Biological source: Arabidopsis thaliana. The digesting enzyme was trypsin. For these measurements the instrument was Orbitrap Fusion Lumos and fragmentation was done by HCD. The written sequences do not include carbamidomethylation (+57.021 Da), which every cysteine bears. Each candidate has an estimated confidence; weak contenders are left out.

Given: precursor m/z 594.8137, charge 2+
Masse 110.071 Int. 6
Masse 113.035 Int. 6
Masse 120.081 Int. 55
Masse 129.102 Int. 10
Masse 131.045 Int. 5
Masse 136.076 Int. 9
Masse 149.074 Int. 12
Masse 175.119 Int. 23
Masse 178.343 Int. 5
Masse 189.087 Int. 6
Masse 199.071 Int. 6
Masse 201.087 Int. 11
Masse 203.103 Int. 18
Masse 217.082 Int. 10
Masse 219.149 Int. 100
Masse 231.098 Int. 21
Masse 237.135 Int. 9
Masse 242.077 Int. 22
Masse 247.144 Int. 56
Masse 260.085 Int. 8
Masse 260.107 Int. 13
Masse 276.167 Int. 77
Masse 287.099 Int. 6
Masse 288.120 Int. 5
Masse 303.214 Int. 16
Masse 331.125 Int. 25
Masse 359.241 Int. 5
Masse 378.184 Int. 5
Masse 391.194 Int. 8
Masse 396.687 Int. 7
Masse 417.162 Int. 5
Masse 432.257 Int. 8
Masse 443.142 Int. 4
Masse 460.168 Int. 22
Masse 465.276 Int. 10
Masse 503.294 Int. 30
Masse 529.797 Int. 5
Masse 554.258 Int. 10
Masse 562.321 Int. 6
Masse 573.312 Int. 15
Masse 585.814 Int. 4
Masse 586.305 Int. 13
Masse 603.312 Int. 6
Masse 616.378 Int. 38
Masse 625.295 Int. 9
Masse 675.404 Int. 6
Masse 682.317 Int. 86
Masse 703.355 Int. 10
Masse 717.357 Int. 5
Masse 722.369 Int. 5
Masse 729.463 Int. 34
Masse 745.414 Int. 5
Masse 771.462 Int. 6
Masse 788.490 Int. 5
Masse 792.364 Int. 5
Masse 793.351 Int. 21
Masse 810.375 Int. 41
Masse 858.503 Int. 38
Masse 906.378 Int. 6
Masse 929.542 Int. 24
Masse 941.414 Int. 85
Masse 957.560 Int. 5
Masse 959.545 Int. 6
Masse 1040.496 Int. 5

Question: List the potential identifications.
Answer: [Carbamyl]-SEAELLAEKR, probability 0.90

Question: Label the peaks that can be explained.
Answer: 175.119 = y1+, 303.214 = y2+, 432.257 = y3+, 503.294 = y4+, 616.378 = y5+, 729.463 = y6+, 858.503 = y7+, 929.542 = y8+, 465.276 = y8++, 529.797 = y9++, 131.045 = b1+, 260.085 = b2+, 331.125 = b3+, 460.168 = b4+, 242.077 = b2-H2O+, 585.814 = precursor-H2O++, 586.305 = precursor-NH3++

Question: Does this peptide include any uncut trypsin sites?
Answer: 1 left uncut: after K9.

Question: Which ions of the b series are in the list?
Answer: b1, b2, b3 and b4.